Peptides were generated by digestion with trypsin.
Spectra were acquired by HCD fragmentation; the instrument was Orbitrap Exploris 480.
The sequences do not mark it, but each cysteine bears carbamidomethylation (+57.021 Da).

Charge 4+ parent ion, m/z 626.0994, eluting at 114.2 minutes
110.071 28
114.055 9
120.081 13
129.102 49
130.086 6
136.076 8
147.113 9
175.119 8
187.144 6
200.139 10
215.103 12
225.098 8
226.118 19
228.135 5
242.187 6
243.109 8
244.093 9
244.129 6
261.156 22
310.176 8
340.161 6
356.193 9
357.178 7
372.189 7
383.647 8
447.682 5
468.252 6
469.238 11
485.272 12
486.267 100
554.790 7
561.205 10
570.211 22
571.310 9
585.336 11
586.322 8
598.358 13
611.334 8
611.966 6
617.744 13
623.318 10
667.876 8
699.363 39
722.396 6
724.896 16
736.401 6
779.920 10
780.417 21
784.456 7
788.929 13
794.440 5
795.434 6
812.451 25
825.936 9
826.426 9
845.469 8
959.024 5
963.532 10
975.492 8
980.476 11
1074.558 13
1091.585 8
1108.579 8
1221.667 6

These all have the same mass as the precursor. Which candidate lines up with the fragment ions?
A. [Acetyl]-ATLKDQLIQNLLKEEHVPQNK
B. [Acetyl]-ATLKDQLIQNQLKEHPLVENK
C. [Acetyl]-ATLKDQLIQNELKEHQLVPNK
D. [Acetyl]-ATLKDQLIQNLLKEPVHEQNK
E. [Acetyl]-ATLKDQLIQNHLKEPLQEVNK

[Acetyl]-ATLKDQLIQNLLKEEHVPQNK, option A.

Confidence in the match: 99%
Annotated peaks: y1 (147.113), y2 (261.156), y4 (486.267), y5 (585.336), y6 (722.396), y8 (980.476), y9 (1108.579), y9++ (554.790), y10 (1221.667), y10++ (611.334), y11++ (667.876), y12++ (724.896), y13++ (788.929), y14++ (845.469), b1 (114.055), b2 (215.103), b5 (571.310), b6 (699.363), b7 (812.451), b16++ (959.024), y1-H2O (129.102), y1-NH3 (130.086), y2-NH3 (244.129), y3-NH3 (372.189), y4-NH3 (469.238), y13-H2O++ (779.920), y13-NH3++ (780.417), b3-H2O (310.176), b7-H2O (794.440), a7 (784.456), internal NL-CO (200.139), internal PQ (226.118), internal NL (228.135), internal LK (242.187), internal QN (243.109), internal DQ (244.093), internal PQN (340.161), internal IQN (356.193), internal DQL (357.178), internal LKDQ (485.272), Imm-H (110.071)